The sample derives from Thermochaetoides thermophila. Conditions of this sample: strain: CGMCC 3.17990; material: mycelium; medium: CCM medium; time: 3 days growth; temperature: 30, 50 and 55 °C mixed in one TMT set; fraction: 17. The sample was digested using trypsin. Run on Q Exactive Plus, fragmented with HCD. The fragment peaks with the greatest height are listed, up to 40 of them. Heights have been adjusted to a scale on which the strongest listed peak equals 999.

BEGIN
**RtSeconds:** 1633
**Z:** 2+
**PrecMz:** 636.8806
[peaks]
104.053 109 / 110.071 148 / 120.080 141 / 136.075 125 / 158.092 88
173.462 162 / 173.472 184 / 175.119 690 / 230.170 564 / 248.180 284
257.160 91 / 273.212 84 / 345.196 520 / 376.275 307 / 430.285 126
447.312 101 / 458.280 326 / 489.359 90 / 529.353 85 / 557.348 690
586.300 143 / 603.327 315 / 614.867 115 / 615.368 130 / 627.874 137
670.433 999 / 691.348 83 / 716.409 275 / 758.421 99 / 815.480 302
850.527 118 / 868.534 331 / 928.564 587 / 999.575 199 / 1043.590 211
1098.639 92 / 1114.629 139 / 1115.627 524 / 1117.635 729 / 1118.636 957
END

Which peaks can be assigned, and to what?
104.053 is Imm-M, 158.092 is y1-NH3, 175.119 is y1, 230.170 is intact tag, 257.160 is y2-NH3, 345.196 is b1, 430.285 is a2, 458.280 is b2, 529.353 is a3, 557.348 is b3, 586.300 is y5-NH3, 603.327 is y5, 627.874 is prec-H2O++, 670.433 is b4, 716.409 is y6, 815.480 is y7, 850.527 is b6-H2O, 868.534 is b6, 928.564 is y8, 999.575 is b7, 1098.639 is b8

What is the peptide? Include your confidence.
{"(tmt)-DLVLPTMVR": 0.99}

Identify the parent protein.
Uncharacterized protein (CTHT_0038120, G0S8A4, Chaetomium thermophilum), residues 83 to 91.

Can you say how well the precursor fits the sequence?
Error -0.6 ppm vs. calculated m/z 636.8810.